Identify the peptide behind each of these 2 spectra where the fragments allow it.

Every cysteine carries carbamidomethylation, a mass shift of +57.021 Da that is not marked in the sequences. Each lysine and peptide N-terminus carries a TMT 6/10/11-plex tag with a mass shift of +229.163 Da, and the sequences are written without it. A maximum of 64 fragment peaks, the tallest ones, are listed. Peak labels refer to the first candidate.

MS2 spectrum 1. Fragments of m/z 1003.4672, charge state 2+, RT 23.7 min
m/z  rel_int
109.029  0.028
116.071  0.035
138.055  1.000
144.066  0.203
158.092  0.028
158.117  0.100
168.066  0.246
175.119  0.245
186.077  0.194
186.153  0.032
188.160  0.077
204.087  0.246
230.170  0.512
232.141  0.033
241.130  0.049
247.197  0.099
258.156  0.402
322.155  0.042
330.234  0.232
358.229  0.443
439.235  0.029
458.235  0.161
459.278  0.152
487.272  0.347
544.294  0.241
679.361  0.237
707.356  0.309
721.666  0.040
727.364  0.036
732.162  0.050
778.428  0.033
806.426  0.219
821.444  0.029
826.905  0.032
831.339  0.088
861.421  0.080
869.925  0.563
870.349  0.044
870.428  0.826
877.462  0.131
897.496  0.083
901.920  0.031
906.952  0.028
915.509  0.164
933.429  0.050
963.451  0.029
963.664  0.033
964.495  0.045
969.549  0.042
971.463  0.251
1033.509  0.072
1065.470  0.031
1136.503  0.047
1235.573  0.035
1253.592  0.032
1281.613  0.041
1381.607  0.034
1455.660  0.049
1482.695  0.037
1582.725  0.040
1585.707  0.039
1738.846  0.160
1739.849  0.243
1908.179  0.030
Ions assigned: 175.119 -> y1 +R | 322.155 -> y2 +M[+15.9949] | 358.229 -> b1 +Q | 487.272 -> b2 +E | 544.294 -> b3 +G | 707.356 -> b4 +Y | 806.426 -> b5 +V | 877.462 -> b6 +A | 964.495 -> b7 +S | 1281.613 -> b10 +STE | 158.092 -> y1-NH3 | 258.156 -> y2-CH4SO | 458.235 -> y4-CH4SO | 933.429 -> y9-CH4SO | 1033.509 -> b8-H2O | 330.234 -> a1 | 459.278 -> a2 | 679.361 -> a4 | 778.428 -> a5 | 138.055 -> HexNAc fragment | 144.066 -> HexNAc fragment | 168.066 -> HexNAc-2H2O | 186.077 -> HexNAc-H2O | 204.087 -> HexNAc | 901.920 -> Y0++ | 971.463 -> parent-CH4SO++ | 230.170 -> cleaved tag
Suggested sequence: QEGYVASSTEAEM[+15.9949]R with O-linked sugar of composition HexNAc1 (+203.079 Da); the site is not settled
Match probability: 90%
Lower-ranked matches: none in contention

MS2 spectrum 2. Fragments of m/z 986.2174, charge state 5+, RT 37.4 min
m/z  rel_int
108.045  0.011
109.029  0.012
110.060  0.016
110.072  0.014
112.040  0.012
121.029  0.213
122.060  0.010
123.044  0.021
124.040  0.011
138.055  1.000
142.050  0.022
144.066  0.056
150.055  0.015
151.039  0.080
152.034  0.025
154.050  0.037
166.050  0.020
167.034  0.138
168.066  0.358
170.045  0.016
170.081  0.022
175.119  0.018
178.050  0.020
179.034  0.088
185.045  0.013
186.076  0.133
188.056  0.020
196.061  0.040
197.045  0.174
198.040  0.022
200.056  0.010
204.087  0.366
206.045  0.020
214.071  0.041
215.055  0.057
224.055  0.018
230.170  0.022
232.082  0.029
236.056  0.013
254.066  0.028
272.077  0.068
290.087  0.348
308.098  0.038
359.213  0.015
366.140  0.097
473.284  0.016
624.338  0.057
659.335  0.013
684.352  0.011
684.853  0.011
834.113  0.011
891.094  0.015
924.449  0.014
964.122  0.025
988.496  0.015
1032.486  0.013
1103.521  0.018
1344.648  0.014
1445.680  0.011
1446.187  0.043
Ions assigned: nothing assigned
Suggested sequence: unassigned

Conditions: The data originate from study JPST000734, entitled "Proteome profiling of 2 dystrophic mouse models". Organism(s): Mus musculus. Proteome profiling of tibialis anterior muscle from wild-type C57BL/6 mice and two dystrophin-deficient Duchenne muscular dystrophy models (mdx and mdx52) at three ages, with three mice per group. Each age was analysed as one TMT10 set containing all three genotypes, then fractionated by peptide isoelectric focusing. Sample details: strain: C57BL/6 background; material: tibialis anterior muscle; health: mixed: healthy and Duchenne muscular dystrophy models; time: 16 weeks of age; multiplexed genotypes: wild type, mdx, mdx52 (3 mice each); fraction: IEF fraction 31. The peptides come from proteins digested with trypsin. Fragmentation was carried out by HCD, with Q Exactive as the instrument.